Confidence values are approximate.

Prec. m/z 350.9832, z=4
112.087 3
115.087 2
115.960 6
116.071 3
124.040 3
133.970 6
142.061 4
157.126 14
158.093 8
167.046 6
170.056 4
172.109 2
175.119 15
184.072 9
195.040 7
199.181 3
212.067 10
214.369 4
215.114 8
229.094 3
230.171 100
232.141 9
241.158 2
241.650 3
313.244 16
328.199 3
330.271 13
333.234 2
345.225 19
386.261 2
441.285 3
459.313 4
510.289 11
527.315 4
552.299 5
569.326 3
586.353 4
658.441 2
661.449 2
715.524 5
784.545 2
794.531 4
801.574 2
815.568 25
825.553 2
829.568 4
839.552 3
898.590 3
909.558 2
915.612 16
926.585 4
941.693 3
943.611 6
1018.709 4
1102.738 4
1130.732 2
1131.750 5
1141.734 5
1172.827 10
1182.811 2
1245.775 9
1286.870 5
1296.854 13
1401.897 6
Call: NNK[+229.1629]K[+229.1629]LLGR
Estimated probability: 99%
PTMs: a TMT 6/10/11-plex tag on K3 and a TMT 6/10/11-plex tag on K4
Elemental formula: C56[13C]8H115N17[15N]2O15
Monoisotopic mass: 1399.9029 Da
Measured neutral mass: 1399.904 Da
Fragment matches: [(175.119, "y1"), (232.141, "y2"), (345.225, "y3"), (815.568, "y5"), (1172.827, "y6"), (1286.870, "y7"), (229.094, "b2"), (586.353, "b3"), (943.611, "b4"), (158.093, "y1-NH3"), (215.114, "y2-NH3"), (328.199, "y3-NH3"), (441.285, "y4-NH3"), (212.067, "b2-NH3"), (569.326, "b3-NH3"), (926.585, "b4-NH3"), (915.612, "a4"), (829.568, "internal-NK[+229.1629]K[+229.1629]"), (941.693, "internal-K[+229.1629]K[+229.1629]LL"), (112.087, "immonium R-NH3"), (230.171, "intact tag")]

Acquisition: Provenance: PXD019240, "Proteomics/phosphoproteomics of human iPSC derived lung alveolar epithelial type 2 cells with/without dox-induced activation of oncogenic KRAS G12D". The biological source of the sample is Homo sapiens. Sample details: strain: iPSC line with NKX2-1 GFP and SFTPC tdTomato reporters; material: iPSC-derived alveolar epithelial type 2 cells; genotype: doxycycline-inducible KRAS G12D in AAVS1; extract: whole proteome; tmt mix: doxycycline vs vehicle. Proteolytic enzyme: trypsin. Measurements were performed with Q Exactive HF-X as the instrument. Fragment m/z values are singly charged equivalents where a charge could be assigned, and as recorded otherwise.